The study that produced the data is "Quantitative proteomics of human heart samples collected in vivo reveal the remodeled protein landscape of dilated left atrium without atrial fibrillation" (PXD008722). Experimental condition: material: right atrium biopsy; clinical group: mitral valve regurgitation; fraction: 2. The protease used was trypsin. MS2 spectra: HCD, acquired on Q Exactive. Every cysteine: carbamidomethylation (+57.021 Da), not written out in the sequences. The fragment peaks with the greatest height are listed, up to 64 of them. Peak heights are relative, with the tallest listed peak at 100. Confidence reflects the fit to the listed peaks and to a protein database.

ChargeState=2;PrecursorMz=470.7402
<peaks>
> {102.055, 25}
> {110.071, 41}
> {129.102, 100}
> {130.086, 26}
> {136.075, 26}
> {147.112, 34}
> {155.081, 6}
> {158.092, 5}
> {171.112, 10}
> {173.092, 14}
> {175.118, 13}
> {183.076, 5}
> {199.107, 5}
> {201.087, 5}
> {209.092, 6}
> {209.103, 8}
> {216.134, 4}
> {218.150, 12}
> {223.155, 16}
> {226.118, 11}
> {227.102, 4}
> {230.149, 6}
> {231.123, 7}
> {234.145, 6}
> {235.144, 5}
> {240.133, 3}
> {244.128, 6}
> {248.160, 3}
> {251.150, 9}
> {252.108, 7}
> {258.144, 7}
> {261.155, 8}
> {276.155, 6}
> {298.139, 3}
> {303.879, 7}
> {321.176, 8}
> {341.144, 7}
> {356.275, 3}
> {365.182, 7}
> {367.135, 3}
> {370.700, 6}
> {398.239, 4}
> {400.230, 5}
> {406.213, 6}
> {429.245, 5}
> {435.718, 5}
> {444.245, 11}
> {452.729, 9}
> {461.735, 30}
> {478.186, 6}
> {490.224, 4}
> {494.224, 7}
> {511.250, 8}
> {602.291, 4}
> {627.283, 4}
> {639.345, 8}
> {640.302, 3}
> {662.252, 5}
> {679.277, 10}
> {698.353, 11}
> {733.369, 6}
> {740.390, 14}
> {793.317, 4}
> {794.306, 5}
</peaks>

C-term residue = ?
Lysine, symbol K.

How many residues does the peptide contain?
Residue count: 8.

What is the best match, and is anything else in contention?
1) EATKW[+3.9949]SSK, good, 90%

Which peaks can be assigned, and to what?
- a1, 102.055
- y1-H2O, 129.102
- y1-NH3, 130.086
- y1, 147.112
- a2, 173.092
- b2-H2O, 183.076
- b2, 201.087
- y2-H2O, 216.134
- y2, 234.145
- y3, 321.176
- y6++, 370.700
- precursor-H2O++, 461.735
- y4-NH3, 494.224
- y4, 511.250
- b5-H2O, 602.291
- y5, 639.345
- y6, 740.390

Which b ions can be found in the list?
b2.